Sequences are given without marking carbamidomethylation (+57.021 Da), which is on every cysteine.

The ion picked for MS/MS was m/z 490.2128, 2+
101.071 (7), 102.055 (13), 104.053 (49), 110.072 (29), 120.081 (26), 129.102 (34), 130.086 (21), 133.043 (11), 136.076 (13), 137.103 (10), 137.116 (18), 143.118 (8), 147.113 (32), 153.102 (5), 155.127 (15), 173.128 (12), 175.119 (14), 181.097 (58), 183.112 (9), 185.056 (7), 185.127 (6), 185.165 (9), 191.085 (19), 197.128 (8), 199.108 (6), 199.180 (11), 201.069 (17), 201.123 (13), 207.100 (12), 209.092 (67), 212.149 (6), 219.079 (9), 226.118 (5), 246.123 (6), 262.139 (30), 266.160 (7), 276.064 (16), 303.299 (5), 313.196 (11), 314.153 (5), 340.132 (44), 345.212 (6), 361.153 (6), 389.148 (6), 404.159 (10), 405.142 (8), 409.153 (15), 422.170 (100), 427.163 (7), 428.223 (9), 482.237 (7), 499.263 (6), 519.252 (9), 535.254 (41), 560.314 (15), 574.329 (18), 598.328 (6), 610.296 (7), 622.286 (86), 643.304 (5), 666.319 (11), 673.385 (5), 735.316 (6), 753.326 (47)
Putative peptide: EPMSICDK, probability 0.99
Elemental formula: C39H66N10O15S2; Theoretical neutral mass: 978.4151 Da; Explained intensity: 63%; Protein match: E3 ubiquitin-protein ligase SHPRH (SHPRH, Q149N8); Position in protein: 166-173; Protein's organism: Homo sapiens; Observed mass: 978.411 Da; Residues the ladder does not order: E1-P2
Matched peaks:
422.170,y3+
622.286,y5+
209.092,b2-H2O+
104.053,imm M
753.326,y6+
340.132,b3-H2O+
535.254,y4+
129.102,y1-H2O+
147.113,y1+
262.139,y2+
130.086,y1-NH3+
191.085,int MS-CO
201.069,int MS-H2O
276.064,int CD
102.055,a1+
201.123,int SI
173.128,int SI-CO
133.043,imm C(cam)
404.159,y3-H2O+
219.079,int MS
183.112,int SI-H2O
405.142,y3-NH3+
427.163,b4-H2O+
735.316,y6-H2O+
199.108,a2+
361.153,int SIC
389.148,int ICD

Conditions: The specimen is from Homo sapiens. The digest was prepared with trypsin. These are HCD spectra.